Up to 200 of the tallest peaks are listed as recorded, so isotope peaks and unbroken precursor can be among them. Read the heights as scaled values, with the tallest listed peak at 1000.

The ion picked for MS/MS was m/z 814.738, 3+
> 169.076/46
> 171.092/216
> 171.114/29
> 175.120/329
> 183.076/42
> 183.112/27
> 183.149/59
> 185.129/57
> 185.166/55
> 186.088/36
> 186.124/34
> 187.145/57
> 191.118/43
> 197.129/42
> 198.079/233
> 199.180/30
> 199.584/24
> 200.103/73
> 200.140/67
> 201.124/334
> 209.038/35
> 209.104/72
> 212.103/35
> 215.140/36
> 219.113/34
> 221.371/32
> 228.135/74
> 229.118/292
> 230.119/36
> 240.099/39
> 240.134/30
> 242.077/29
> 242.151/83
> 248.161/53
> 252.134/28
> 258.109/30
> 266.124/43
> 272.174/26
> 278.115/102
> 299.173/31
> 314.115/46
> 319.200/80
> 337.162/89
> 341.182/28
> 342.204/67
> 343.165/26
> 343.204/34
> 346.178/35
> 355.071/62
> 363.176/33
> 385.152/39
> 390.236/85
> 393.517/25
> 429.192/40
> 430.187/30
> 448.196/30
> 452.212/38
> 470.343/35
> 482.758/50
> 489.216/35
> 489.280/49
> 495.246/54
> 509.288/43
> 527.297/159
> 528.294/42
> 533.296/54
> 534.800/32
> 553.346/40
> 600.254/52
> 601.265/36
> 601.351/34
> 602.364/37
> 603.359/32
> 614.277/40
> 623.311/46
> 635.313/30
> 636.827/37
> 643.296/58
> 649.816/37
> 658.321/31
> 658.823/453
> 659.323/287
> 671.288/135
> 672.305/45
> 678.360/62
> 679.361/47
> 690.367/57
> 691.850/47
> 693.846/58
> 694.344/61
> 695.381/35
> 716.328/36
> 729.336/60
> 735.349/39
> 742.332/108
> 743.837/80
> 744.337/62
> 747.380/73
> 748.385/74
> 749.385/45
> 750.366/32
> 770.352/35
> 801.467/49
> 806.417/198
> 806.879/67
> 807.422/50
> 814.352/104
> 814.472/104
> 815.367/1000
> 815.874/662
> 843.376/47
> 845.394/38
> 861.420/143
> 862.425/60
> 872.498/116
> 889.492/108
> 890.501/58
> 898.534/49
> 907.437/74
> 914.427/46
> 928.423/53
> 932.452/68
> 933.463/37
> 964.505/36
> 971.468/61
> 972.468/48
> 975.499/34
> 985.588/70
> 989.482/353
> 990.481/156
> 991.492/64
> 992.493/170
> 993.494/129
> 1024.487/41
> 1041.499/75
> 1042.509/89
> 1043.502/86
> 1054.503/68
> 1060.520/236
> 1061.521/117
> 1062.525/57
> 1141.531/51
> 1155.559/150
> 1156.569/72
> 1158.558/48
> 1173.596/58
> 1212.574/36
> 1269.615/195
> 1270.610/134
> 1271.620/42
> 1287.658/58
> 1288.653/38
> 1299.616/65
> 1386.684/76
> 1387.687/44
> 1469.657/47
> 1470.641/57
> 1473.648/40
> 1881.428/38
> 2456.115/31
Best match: DLIQAHQWYNLAGANGYHAATK
Conf.: near certain, 99%
Modified residues: none | Chemical formula: C110H160N32O32 | Bond coverage: 17 of 21 | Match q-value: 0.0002 | Source protein: Beta-lactamase (NITMOv2_1479, A0A0K2GAC8) | Taxon: Nitrospira moscoviensis | Observed mass: 2441.192 Da | Order not shown by the fragments: D1-L2, Q4-H6, T21-K22
Peaks accounted for:
200.103	internal AGA
201.124	a2+
229.118	b2+
230.119	b2+ M+1
242.151	internal LAG
248.161	y2+
299.173	internal NLA
319.200	y3+
337.162	internal QAH
342.204	b3+
343.204	b3+ M+1
390.236	y4+
429.192	internal GYHA
495.246	y10++
509.288	y5-H2O+
527.297	y5+
635.313	b10++
678.360	b6+
679.361	b6+ M+1
690.367	y6+
691.850	b11++
747.380	y7+
806.417	b7+
807.422	b7+ M+1
861.420	y8+
862.425	y8+ M+1
932.452	y9+
933.463	y9+ M+1
964.505	a8+
971.468	y10-H2O+
972.468	y10-H2O+ M+1
989.482	y10+
990.481	y10+ M+1
991.492	y10+ M+2
992.493	b8+
993.494	b8+ M+1
1042.509	y11-H2O+
1060.520	y11+
1061.521	y11+ M+1
1062.525	y11+ M+2
1155.559	b9+
1156.569	b9+ M+1
1173.596	y12+
1269.615	b10+
1270.610	b10+ M+1
1271.620	b10+ M+2
1287.658	y13+
1288.653	y13+ M+1

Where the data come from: Origin (species): Nitrospira moscoviensis. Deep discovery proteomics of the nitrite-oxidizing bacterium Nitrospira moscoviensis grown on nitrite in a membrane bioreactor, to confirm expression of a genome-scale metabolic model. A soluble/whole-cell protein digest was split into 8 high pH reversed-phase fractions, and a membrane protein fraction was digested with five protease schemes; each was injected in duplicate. enzyme=trypsin. Instrument for these spectra: Q Exactive.